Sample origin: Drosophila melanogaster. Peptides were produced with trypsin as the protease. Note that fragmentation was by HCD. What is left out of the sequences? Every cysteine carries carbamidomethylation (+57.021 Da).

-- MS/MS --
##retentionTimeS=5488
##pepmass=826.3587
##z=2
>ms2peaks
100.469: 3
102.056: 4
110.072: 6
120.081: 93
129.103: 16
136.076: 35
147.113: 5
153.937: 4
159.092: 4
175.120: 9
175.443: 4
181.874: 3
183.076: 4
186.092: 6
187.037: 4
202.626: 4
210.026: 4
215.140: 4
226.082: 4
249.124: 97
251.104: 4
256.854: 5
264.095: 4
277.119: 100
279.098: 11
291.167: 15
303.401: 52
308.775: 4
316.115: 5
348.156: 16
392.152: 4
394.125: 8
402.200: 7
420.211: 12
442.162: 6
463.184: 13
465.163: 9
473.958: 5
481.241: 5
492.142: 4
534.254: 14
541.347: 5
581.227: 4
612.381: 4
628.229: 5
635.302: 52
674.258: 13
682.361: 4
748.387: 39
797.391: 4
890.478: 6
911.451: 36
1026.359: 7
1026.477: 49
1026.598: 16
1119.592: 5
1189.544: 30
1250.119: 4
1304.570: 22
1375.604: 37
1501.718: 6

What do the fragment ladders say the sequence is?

The precursor ion at m/z 826.3587 carries charge 2+, so its neutral mass is 1650.703 Da.

y series from the C-terminal end, starting value H2O + H+ (19.018):
y1 147.113: +128.095 = K
y3 291.167: +144.054 = a gap (could be G + S, in either order)
y4 420.211: +129.044 = E
y5 534.254: +114.043 = N
y6 635.302: +101.048 = T
y7 748.387: +113.085 = L/I
y8 911.451: +163.064 = Y
y9 1026.477: +115.026 = D
y10 1189.544: +163.067 = Y
y11 1304.570: +115.026 = D
y12 1375.604: +71.034 = A
Delta (MH+ - last y): 276.11 = a gap (could be E + F, in either order)

b-ion ladder, read starting at the N-terminus, from a single proton (1.007):
b2 277.119: +276.112 = a gap (could be E + F, in either order)
b3 348.156: +71.037 = A
b4 463.184: +115.028 = D

That gives [276.112]ADYDYLTNE[144.054]K; these steps do not settle the rest. Any L could be I.

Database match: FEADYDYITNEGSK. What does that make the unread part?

FE accounts for the 276.112 gap (calc. 276.111).
GS accounts for the 144.054 gap (calc. 144.053).
Total: 1650.705 Da calculated, 1650.703 Da from the precursor.

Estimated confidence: good
Annotation: imm. E (102.056) | imm. F (120.081) | y(1)-H2O (129.103) | imm. Y (136.076) | y(1) (147.113) | int. IT (215.140) | a(2) (249.124) | int. DY-CO (251.104) | b(2) (277.119) | int. DY (279.098) | y(3) (291.167) | int. EAD (316.115) | b(3) (348.156) | int. DYD (394.125) | y(4)-H2O (402.200) | y(4) (420.211) | int. YDY (442.162) | b(4) (463.184) | int. ADYD (465.163) | y(5) (534.254) | y(6) (635.302) | y(7) (748.387) | y(8) (911.451) | y(9) (1026.477) | y(10) (1189.544) | y(11) (1304.570) | y(12) (1375.604)